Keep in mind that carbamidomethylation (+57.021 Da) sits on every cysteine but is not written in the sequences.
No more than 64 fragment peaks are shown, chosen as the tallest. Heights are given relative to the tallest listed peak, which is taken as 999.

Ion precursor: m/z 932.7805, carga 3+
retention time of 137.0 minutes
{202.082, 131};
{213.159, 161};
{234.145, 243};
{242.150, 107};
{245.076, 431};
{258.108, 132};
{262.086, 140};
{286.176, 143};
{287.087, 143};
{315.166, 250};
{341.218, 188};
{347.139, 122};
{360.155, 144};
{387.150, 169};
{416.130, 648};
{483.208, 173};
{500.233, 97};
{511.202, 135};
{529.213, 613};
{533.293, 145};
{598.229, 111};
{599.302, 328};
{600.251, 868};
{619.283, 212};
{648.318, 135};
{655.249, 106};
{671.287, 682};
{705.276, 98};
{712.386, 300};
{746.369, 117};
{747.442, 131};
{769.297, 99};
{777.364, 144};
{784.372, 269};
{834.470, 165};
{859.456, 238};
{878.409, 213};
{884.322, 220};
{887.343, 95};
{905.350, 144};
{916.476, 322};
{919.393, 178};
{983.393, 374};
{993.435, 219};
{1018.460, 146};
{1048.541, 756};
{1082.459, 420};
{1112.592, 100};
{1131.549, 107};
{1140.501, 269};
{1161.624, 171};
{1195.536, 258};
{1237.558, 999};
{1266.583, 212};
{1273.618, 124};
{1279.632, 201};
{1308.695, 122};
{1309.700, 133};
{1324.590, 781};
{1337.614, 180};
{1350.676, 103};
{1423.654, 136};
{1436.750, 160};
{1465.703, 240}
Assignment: VIQEEIFGPVTCVSPFDTEDEAVSK 99%
Molecular formula: C123H190N28O44S | Theoretical neutral mass: 2795.3211 Da | Error: -0.5 ppm | Explained intensity: 37% | Backbone bonds with an ion: 17 of 24 | Measured neutral mass: 2795.320 Da | Order not fixed by the main ion series: V1-I2, P9-V10, T11-C12, E21-V23, S24-K25
Assigned peaks:
* 234.145 = y2
* 533.293 = y5
* 648.318 = y6
* 777.364 = y7
* 878.409 = y8
* 993.435 = y9
* 1140.501 = y10
* 1237.558 = y11
* 619.283 = y11²⁺
* 1324.590 = y12
* 1423.654 = y13
* 213.159 = b2
* 341.218 = b3
* 599.302 = b5
* 712.386 = b6
* 859.456 = b7
* 916.476 = b8
* 1112.592 = b10
* 347.139 = CVS internal
* 360.155 = PFD internal
* 387.150 = QEE internal
* 500.233 = IQEE internal
* 705.276 = PFDTED internal

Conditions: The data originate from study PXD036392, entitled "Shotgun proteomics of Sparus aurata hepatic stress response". The sample comes from Sparus aurata. The sample: material: liver; trial: net handling; time: 45 days. Protease for the digest: trypsin. Instrument used: Q Exactive.